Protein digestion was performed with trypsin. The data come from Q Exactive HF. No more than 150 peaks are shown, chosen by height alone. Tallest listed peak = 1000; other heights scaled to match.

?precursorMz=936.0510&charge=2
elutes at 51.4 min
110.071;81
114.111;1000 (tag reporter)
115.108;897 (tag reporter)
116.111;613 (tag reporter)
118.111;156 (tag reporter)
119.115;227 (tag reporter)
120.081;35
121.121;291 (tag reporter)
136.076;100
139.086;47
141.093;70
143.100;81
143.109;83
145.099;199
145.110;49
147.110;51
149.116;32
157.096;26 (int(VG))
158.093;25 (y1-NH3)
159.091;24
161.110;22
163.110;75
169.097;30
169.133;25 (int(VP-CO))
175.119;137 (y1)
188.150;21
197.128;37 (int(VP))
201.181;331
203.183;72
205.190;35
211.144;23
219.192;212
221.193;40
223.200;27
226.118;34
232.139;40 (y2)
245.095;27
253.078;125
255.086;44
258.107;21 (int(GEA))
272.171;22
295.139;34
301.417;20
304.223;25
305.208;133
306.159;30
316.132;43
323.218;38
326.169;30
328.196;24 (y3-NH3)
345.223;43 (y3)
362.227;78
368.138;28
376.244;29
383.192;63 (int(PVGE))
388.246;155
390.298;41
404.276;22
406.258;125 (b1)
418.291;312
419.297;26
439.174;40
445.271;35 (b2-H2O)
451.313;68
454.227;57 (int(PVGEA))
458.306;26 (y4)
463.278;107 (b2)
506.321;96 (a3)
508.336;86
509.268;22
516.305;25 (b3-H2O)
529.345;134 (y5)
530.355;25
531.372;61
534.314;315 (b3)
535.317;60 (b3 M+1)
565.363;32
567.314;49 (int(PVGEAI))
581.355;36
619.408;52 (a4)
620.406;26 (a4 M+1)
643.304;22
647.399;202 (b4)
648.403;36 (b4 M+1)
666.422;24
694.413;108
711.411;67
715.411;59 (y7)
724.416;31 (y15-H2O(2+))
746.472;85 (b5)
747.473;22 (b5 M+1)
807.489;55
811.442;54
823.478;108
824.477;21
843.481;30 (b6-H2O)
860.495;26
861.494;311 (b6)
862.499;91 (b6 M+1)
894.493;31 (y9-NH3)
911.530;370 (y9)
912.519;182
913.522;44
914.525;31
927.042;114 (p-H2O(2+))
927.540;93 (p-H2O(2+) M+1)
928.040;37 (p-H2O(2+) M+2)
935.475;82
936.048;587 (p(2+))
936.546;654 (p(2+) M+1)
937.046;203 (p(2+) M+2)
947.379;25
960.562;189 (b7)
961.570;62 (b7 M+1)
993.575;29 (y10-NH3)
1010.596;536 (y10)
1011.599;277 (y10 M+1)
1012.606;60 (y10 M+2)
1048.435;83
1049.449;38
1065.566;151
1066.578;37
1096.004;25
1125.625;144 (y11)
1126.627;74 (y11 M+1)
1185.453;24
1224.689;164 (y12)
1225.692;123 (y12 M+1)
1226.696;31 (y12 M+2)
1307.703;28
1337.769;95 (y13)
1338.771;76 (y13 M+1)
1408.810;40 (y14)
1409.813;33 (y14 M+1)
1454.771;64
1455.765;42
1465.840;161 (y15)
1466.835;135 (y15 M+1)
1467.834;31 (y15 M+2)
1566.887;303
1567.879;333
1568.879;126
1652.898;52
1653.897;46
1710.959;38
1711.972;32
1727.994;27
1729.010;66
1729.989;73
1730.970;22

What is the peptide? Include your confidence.
(itraq8)-TGAIVDVPVGEAILGR 0.99

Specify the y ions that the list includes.
y1, y2, y3, y4, y5, y7, y9, y10, y11, y12, y13, y14 and y15.

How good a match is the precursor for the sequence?
A theoretical m/z of 936.0488 puts the error at +2.3 ppm.

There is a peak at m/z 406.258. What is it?
For m/z 406.258, the assignment is b1: the first residue (T), charge 1+.

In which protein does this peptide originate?
ATP synthase subunit alpha (D3W7E4), residues 131 to 146; it is shared, with other genes numbering 1.